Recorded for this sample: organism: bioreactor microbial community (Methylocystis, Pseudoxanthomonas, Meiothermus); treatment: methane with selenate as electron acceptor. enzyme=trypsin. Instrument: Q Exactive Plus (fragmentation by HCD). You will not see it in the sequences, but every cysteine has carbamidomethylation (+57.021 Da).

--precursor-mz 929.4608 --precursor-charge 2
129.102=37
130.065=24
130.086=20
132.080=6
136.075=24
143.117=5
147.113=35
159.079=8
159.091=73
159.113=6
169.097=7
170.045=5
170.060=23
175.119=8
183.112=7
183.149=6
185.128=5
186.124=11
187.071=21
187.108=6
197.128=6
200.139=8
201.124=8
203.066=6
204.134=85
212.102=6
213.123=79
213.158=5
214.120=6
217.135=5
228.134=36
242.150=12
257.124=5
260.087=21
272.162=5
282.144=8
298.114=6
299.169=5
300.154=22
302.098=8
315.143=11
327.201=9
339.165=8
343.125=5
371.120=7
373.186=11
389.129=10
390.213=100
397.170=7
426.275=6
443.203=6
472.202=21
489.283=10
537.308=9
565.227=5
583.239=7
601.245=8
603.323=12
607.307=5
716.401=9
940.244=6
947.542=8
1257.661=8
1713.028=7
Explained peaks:
y1-H2O	129.102
y1-NH3	130.086
y1	147.113
imm. W	159.091
LS-H2O internal	183.112
a2	185.128
y2-H2O	186.124
GE internal	187.071
y2-NH3	187.108
QV-CO internal	200.139
LS internal	201.124
SD internal	203.066
y2	204.134
b2	213.123
VL internal	213.158
NV internal	214.120
QV internal	228.134
QQ internal	257.124
SDG internal	260.087
a3	272.162
b3-H2O	282.144
b3	300.154
DGE internal	302.098
WQ internal	315.143
VLN internal	327.201
y3-NH3	373.186
SDGE internal	389.129
y3	390.213
b4-H2O	397.170
WQQ internal	443.203
b5	472.202
y4	489.283
b6-H2O	583.239
b6	601.245
y5	603.323
y6	716.401
y10	1257.661
Best hit: (+42.01)-GLSDGEWQQVLNVWGK
Reliability: almost certain
Modified residues: acetylation on the N-terminus
Formula: C84H124N22O26
Precursor error: +0.7 ppm
Bond coverage: 10 of 15
Observed mass: 1856.907 Da
Residues the ladder does not order: G1-L2, D4-G5, W7-V10